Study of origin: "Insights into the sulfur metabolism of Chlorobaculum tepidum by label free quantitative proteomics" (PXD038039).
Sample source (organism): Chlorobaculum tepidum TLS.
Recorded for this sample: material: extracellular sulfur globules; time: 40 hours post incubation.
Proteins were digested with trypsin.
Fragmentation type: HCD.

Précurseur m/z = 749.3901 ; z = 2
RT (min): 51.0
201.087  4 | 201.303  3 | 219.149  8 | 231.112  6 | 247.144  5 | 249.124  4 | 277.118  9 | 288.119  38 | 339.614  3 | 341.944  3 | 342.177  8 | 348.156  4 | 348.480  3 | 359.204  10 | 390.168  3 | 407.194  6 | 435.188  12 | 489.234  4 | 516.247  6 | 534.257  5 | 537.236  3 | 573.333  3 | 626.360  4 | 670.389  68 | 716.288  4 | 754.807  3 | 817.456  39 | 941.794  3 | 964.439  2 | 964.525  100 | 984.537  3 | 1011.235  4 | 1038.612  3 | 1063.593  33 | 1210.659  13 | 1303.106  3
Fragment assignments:
359.204: y(3)
573.333: y(5)
670.389: y(6)
817.456: y(7)
964.525: y(8)
1063.593: y(9)
1210.659: y(10)
288.119: b(3)
435.188: b(4)
534.257: b(5)
342.177: y(3)-NH3
516.247: b(5)-H2O
407.194: a(4)
201.087: int. AE
219.149: int. FV-CO
247.144: int. FV
249.124: int. EF-CO
277.118: int. EF
348.156: int. AEF
Best match: SAEFVFFPLTPSR
Confidence: 99%
Modified residues: none
Calculated monoisotopic mass: 1496.7664 Da
Share of listed intensity explained: 87%
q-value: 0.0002
Source protein: Peptidyl-prolyl cis-trans isomerase, PpiC-type (CT0203, Q8KFW7)
Protein positions: 244-256
Protein's organism: Chlorobaculum tepidum
Neutral mass: 1496.766 Da
Residues whose order the peaks leave open: S1-E3, L9-T10, P11-R13